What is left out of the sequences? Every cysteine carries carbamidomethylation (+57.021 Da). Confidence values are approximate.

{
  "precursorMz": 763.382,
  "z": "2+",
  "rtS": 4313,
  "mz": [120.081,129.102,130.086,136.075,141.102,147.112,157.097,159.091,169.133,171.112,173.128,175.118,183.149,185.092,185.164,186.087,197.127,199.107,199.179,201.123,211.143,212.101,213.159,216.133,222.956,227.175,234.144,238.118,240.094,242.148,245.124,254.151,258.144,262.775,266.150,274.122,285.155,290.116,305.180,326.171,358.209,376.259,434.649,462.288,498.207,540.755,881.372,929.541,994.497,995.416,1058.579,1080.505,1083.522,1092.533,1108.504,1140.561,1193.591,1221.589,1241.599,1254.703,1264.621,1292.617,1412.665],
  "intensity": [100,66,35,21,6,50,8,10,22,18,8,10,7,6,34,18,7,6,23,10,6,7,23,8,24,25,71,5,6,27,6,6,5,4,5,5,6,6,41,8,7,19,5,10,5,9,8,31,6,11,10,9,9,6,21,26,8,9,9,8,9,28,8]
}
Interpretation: IGNTGGMLDNILASK plus a sodium ion in place of a proton (+21.982 Da), site not determined
How sure: fairly confident
Neutral mass: 1524.749 Da
What each peak is:
  129.102 y1-H2O
  130.086 y1-NH3
  147.112 y1
  171.112 b2
  216.133 y2-H2O
  234.144 y2
  285.155 b3
  305.180 y3
  881.372 b9
  995.416 b10
  1080.505 a11
  1108.504 b11
  1140.561 y11
  1193.591 a12
  1221.589 b12
  1241.599 y12
  1264.621 a13
  1292.617 b13
  1412.665 y14

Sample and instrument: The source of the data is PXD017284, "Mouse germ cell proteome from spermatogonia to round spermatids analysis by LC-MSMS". Material from Mus musculus was analysed. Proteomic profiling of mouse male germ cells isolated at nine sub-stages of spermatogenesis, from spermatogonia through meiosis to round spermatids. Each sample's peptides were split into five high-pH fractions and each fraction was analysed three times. Experimental condition: material: male germ cells; fraction: fraction 4. The proteins underwent trypsin digestion. MS instrument: Q Exactive HF | fragmentation: HCD.